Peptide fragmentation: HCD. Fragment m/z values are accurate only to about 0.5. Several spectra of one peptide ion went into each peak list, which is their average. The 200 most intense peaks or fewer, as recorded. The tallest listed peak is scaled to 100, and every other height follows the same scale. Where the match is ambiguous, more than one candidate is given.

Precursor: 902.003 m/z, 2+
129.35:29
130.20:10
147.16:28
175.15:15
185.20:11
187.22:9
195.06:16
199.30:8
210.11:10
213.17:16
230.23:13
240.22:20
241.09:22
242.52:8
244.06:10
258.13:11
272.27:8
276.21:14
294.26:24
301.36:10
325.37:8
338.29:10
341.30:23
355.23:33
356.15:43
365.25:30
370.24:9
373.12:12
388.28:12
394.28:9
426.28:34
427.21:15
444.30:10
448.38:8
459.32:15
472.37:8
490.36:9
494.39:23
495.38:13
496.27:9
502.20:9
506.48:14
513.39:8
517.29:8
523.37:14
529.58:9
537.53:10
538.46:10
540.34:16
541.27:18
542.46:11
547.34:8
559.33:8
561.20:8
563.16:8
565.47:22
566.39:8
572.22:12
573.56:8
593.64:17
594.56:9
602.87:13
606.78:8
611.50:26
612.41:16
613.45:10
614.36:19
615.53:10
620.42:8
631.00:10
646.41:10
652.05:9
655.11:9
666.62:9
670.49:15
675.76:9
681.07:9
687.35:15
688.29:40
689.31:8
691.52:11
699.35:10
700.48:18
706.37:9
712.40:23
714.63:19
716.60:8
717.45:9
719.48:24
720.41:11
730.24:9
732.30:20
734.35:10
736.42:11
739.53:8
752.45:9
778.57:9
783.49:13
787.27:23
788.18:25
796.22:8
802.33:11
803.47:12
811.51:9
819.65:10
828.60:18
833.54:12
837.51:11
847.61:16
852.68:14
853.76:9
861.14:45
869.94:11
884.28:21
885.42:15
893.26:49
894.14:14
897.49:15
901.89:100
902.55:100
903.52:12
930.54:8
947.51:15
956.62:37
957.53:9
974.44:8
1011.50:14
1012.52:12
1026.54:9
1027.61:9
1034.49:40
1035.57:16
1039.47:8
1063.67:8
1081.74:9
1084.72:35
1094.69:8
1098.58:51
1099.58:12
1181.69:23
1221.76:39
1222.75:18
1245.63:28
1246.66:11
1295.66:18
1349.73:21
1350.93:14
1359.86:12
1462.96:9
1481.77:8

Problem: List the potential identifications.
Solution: LVQLQHQQQQLAAAAR [99%]

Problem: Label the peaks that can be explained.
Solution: 175.15: y1, 185.20: a2, 213.17: b2, 341.30: b3, 388.28: y4, 459.32: y5, 611.50: y11++, 691.52: a6, 700.48: y7, 719.48: b6, 720.41: b6 13C, 796.22: y14++, 811.51: y8-NH3, 819.65: a7, 828.60: y8, 847.61: b7, 893.26: precursor-H2O++, 956.62: y9, 957.53: y9 13C, 1084.72: y10, 1221.76: y11, 1222.75: y11 13C, 1349.73: y12, 1350.93: y12 13C, 1462.96: y13

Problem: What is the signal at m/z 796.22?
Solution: The peak at m/z 796.22 is assigned to y14++, which represents the last 14 residues (QLQHQQQQLAAAAR), charge 2+.